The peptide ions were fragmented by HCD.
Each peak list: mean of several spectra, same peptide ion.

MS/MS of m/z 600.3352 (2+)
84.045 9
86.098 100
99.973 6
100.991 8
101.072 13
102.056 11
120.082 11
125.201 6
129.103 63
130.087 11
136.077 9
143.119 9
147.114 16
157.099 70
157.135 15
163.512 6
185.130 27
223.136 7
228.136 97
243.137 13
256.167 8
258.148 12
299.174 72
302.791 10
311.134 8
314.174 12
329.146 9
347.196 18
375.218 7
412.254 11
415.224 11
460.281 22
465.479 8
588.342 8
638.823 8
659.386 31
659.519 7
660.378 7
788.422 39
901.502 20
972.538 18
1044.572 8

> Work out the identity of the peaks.
y1 +K at 147.114, y3 +AE at 347.196, y4 +L at 460.281, y5 +Q at 588.342, y7 +EA at 788.422, y8 +L at 901.502, y9 +A at 972.538, b1 +(carb)-L at 157.099, b2 +A at 228.136, b3 +A at 299.174, b4 +L at 412.254, y1-17 at 130.087, y2-18 at 258.148, a1 at 129.103, AL-28 internal at 157.135, AL internal at 185.130, LE internal at 243.137, AAL internal at 256.167, EAQ-18 internal at 311.134, ALE internal at 314.174, EAQ internal at 329.146, imm. E-18 at 84.045, imm. L/I at 86.098, imm. Q at 101.072, imm. E at 102.056

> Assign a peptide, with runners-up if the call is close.
(carb)-LAALEAQLAEK
Confidence in the match: 99%

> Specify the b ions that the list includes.
b1, b2, b3 and b4.

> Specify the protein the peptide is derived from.
Type I restriction enzyme EcoKI endonuclease subunit (hsdR, P08956), residues 200 to 210.

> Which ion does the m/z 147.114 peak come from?
That's y1 at m/z 147.114, in other words the last residue (K), charge 1+.

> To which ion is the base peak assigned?
m/z 86.098 is labelled imm. L/I, which refers to the immonium ion of leucine or isoleucine.